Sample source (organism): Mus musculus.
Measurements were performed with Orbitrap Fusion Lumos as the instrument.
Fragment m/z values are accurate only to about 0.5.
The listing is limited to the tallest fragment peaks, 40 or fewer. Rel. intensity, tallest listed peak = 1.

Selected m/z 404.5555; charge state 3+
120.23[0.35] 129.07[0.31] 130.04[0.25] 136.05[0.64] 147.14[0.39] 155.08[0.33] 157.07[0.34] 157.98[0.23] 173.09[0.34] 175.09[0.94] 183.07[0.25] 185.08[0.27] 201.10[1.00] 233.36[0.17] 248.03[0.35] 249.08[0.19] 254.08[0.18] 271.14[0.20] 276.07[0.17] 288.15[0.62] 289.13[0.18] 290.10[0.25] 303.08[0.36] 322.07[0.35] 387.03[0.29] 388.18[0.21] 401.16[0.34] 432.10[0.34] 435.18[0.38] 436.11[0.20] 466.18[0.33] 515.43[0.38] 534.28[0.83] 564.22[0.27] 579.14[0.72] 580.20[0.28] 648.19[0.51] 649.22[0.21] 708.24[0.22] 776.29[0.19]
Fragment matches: 136.05 -> imm Y | 155.08 -> a2 | 157.07 -> y1-H2O | 175.09 -> y1 | 183.07 -> b2 | 201.10 -> y3^2 | 271.14 -> y2-NH3 | 288.15 -> y2 | 401.16 -> y3 | 515.43 -> y8^2 | 564.22 -> y4 | 648.19 -> b6 | 649.22 -> b6 isotope | 776.29 -> y6
Rank 1: (-h2o)-EAPRPDYLLR
Estimated confidence: very strong, 99%
Molecular formula: C55H86N16O15
From protein: Extracellular matrix protein 1 (Ecm1, Q61508)
Taxon: Mus musculus